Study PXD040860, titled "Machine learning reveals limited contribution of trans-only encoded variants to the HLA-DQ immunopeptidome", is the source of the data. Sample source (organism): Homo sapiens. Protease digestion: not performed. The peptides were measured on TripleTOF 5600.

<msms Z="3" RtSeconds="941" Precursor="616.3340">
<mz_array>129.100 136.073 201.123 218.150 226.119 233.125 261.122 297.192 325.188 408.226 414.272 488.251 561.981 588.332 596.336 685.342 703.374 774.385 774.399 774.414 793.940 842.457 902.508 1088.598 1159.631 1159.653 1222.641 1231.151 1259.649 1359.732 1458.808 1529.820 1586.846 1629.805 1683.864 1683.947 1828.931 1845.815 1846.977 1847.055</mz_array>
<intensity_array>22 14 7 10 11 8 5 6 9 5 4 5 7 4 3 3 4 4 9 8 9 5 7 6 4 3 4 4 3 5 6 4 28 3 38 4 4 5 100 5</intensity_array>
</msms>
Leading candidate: YPGAVTVAWKADSSPVKA
Confidence in the match: 0.99
PTMs: none
Mass error: +9.6 ppm
Matched intensity: 72%
Bonds covered: 13 of 17
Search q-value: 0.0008
Stretches of unproven order: T6-V7, P15-V16, K17-A18
Identified fragments:
218.15	y2
414.27	y4
588.33	y6
703.37	y7
774.40	y8
902.51	y9
1088.60	y10
1159.63	y11
1359.73	y13
1458.81	y14
1529.82	y15
1586.85	y16
793.94	y16(2+)
1683.95	y17
842.46	y17(2+)
561.98	y17(3+)
261.12	b2
488.25	b5
1259.65	b12
1629.81	b16
201.12	y2-17
685.34	y7-18
233.13	a2
1846.98	prec
226.12	int(PGA)
325.19	int(PGAV)
136.07	imm(Y)